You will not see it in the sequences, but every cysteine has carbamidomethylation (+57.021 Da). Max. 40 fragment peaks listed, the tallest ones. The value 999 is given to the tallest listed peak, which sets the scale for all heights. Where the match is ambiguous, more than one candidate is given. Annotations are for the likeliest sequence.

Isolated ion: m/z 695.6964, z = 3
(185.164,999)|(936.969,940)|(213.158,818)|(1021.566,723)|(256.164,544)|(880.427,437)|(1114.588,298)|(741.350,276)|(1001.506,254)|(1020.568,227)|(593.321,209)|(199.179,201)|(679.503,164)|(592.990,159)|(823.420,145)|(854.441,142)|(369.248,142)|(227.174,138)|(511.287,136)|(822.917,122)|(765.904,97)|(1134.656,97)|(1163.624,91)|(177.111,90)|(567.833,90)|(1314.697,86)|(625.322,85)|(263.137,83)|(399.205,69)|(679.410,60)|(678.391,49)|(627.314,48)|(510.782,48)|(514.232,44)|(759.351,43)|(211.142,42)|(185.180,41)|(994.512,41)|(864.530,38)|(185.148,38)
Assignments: y3 +SHR = 399.205; y4 +D = 514.232; y5 +L = 627.314; y6 +N = 741.350; y7 +I = 854.441; y8 +F = 1001.506; y9 +I = 1114.588; y11 +SI = 1314.697; y14^2+ +DSQ = 822.917; y15^2+ +D = 880.427; y16^2+ +I = 936.969; b2 +VL = 213.158; a2 = 185.164; internal LI-CO = 199.179; internal LI = 227.174; y14^2+ M+1 = 823.420
Candidate sequences:
- VLIDDSQSIIFINLDSHR - almost certain
Modifications: none
Calculated mass: 2084.0902 Da
Precursor mass error: -10.9 ppm
Explained intensity: 60%
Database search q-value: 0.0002
Protein match: Magnesium transporter MRS2 homolog, mitochondrial (MRS2, Q9HD23)
Position in protein: 315-332
Stretches of unproven order: V1-L2, D5-Q7, S8-I9, S16-R18

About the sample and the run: Biological source: Homo sapiens. Protein cleavage by trypsin. For these measurements the instrument was Q Exactive.